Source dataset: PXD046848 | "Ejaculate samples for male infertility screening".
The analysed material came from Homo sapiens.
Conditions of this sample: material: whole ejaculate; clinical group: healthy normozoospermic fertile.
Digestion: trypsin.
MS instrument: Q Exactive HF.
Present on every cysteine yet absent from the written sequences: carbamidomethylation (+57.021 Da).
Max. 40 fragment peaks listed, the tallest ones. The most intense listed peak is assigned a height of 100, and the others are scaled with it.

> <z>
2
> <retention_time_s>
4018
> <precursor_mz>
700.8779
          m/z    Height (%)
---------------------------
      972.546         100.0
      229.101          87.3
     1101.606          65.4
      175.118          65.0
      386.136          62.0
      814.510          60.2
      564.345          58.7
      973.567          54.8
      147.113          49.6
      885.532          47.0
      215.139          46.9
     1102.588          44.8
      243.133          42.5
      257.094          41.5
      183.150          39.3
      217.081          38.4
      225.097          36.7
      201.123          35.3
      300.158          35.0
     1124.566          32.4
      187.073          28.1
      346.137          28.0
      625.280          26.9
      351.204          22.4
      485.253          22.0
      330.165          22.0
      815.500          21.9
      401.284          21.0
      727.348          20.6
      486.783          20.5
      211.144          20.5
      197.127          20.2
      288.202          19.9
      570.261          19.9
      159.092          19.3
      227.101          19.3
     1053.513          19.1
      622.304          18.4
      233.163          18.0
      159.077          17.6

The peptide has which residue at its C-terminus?
R, that is, arginine.

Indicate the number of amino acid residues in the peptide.
Residue count: 12.

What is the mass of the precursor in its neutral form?
The calculation (m/z − 1.00728) × 2 returns 1399.741 Da.

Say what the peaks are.
a2 at 159.077, y1 at 175.118, b2 at 187.073, y2 at 288.202, b3 at 300.158, LES internal at 330.165, y3 at 401.284, ALHY internal at 485.253, y8++ at 486.783, y4 at 564.345, y7 at 885.532, y8 at 972.546, y9 at 1101.606

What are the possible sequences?
ADLESALHYILR (99%)

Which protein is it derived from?
Sulfhydryl oxidase 1 (QSOX1, O00391), residues 302 to 313.